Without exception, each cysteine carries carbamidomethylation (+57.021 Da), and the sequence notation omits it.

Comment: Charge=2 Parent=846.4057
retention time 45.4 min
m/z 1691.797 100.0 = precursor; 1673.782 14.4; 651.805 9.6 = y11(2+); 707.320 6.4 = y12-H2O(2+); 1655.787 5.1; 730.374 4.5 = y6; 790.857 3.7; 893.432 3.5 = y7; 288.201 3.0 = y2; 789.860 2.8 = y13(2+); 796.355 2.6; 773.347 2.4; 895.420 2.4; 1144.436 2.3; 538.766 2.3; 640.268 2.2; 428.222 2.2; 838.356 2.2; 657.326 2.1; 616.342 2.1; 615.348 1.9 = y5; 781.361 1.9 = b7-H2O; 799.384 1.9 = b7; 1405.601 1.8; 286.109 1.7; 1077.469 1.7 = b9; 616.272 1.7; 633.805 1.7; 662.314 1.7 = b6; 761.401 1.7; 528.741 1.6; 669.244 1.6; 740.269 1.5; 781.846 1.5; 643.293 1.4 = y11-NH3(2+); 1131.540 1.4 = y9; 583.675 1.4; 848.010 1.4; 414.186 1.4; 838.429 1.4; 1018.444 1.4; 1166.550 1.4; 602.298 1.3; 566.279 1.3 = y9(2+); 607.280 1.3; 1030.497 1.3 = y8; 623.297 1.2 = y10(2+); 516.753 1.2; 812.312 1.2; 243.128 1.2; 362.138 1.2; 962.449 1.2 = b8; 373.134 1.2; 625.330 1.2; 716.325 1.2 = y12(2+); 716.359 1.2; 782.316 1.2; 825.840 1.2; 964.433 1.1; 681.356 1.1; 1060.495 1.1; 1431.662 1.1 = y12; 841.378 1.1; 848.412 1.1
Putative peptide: LFEGNTHYDTPELR - 75%; IFEGNTHYDTPEIR - 10%; IFEGNTHYDTPELR - 10%
Mass alone cannot separate the I and L versions.
Precursor neutral mass: 1690.797 Da

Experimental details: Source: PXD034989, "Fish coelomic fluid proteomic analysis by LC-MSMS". Proteins were digested with trypsin. Spectrometer: timsTOF Pro.